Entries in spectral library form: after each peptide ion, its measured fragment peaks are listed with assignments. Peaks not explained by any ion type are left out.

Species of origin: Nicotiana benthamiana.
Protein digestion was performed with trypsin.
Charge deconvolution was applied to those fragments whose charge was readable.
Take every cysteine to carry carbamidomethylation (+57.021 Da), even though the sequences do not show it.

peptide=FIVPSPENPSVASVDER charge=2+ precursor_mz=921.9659
120.081 2 F immonium
157.097 2 int PS-28
175.119 2 y1
185.092 3 int PS
227.102 3 int PE
233.165 16 a2
261.160 32 b2
284.161 2 int VPS
304.161 10 y2
341.146 6 int PEN
360.228 5 b3
411.187 3 int PSPE
419.189 1 y3
525.230 5 int PSPEN
605.290 3 y5
624.299 1 int PENPSV
676.325 6 y6
775.394 1 y7
862.427 2 y8
959.479 27 y9
1073.521 10 y10
1202.562 2 y11
1282.598 1 y12-17
1299.617 50 y12
1386.649 12 y13
1465.688 5 y14-18
1483.701 100 y14
1582.770 19 y15
Confidence: 99%

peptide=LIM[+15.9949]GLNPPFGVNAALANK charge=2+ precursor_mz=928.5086
120.081 3 F immonium
129.102 2 y1-18
147.113 2 y1
199.180 3 a2
205.064 4 int M[+15.9949]G
227.175 3 b2
261.127 1 int IM[+15.9949]
261.156 3 y2
318.148 8 int IM[+15.9949]G
332.192 3 y3
374.211 8 b3
403.237 3 a4
431.232 13 b4
432.191 12 int M[+15.9949]GLN
445.277 2 y4
480.317 2 b5-64
498.271 1 int PPFGV
516.320 10 a5
544.316 7 b5
587.351 1 y6
594.360 3 b6-64
612.312 2 int PPFGVN
630.364 2 a6
641.331 2 b6-17
658.359 11 b6
701.394 3 y7
755.407 2 b7
857.482 4 y9
1004.550 2 y10
1101.604 13 y11
1181.624 5 y12-17
1198.656 100 y12
1295.679 3 y13-17
1312.699 20 y13
1425.780 1 y14
1482.802 5 y15
Confidence: 99%

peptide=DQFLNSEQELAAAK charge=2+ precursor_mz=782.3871
101.071 5 Q immonium
120.081 17 F immonium
129.102 7 y1-18
130.086 3 y1-17
147.113 10 y1
200.140 2 y2-18
201.123 2 y2-17
202.082 3 int NS
215.139 2 int EL-28
216.097 5 a2
218.150 9 y2
226.082 7 b2-18
227.067 9 b2-17
228.135 2 int LN
233.165 6 int FL-28
243.134 1 int EL
244.093 100 b2
261.159 4 int FL
289.187 16 y3
360.224 13 y4
363.167 2 a3
373.152 2 b3-18
374.135 4 b3-17
375.202 3 int FLN
391.161 49 b3
473.309 7 y5
487.217 2 b4-17
504.246 6 b4
602.352 4 y6
730.412 8 y7
841.444 2 y8-18
859.452 13 y8
928.470 1 y9-18
946.483 32 y9
1043.499 11 y10-17
1060.525 74 y10
1173.610 43 y11
1303.659 4 y12-17
1320.679 29 y12
Confidence: 99%

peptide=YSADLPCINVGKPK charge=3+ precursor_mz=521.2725
129.102 24 y1-18
130.086 5 y1-17
133.043 6 C(cam) immonium
136.076 77 Y immonium
147.113 12 y1
223.108 19 a2
226.155 3 y2-18
233.092 5 b2-18
244.165 18 y2
251.103 10 b2
429.282 13 y4
437.166 4 b4
528.351 7 y5
550.251 8 b5
642.393 19 y6
755.475 11 y7
807.334 3 b7
915.510 9 y8
1012.561 100 y9
1125.642 13 y10
1311.712 5 y12
1398.740 8 y13
Confidence: 99%